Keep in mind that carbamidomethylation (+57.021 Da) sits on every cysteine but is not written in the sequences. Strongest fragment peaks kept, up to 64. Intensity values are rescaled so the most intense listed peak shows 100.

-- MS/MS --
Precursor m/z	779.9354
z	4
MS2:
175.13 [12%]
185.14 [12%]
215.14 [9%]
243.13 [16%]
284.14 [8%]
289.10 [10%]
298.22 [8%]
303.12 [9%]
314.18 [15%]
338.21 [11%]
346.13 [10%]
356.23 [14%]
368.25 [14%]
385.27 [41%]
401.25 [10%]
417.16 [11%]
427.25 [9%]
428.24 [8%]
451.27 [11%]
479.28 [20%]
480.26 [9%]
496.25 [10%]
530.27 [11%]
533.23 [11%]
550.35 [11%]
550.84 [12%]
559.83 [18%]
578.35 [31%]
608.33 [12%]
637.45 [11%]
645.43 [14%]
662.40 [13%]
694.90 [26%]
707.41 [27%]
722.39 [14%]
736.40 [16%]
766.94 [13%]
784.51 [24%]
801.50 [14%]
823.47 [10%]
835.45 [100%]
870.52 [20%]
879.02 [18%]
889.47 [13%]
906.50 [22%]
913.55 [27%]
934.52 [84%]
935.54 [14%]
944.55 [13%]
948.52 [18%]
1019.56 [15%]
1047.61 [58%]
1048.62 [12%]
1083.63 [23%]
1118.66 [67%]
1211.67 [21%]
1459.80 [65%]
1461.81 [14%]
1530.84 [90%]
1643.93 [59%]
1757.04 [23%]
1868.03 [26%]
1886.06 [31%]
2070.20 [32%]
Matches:
1. VIEHVEQVLAIELLAACQGIEFLRPLR: 0.99
Precursor error: -2.9 ppm
Cleavages seen: 16 of 26
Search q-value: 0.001
Protein: Histidine ammonia-lyase (HAL, A0A671U271)
Position in protein: 575-601
Species: Sparus aurata
Peak annotations: 175.13 is y1, 385.27 is y3, 801.50 is y6, 401.25 is y6 2+, 694.90 is y11 2+, 1459.80 is y12, 1530.84 is y13, 1643.93 is y14, 1757.04 is y15, 879.02 is y15 2+, 1886.06 is y16, 2070.20 is y18, 479.28 is b4, 578.35 is b5, 707.41 is b6, 835.45 is b7, 934.52 is b8, 1047.61 is b9, 1118.66 is b10, 559.83 is b10 2+, 368.25 is y3-NH3, 637.45 is y5-NH3, 784.51 is y6-NH3, 913.55 is y7-NH3, 1211.67 is y10-NH3, 1868.03 is y16-H2O, 185.14 is a2, 314.18 is a3, 451.27 is a4, 550.35 is a5, 906.50 is a8, 550.84 is y9 2+ or b10-H2O 2+, 480.26 is b4 isotope, 935.54 is b8 isotope, 1048.62 is b9 isotope

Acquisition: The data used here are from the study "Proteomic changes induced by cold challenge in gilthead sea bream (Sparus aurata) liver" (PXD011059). Taxonomy: Sparus aurata. The sample: material: liver (pool of three fish); time: t0 (start, 18 °C); medium: experimental feed formulation; setting: recirculating aquaculture system tanks; extract: urea/thiourea/CHAPS protein extract, filter-aided tryptic digest. Proteolysis: trypsin. Mass spectrometer used: Q-Tof Ultima. Fragments were measured at unit resolution, so match them within 0.5 m/z.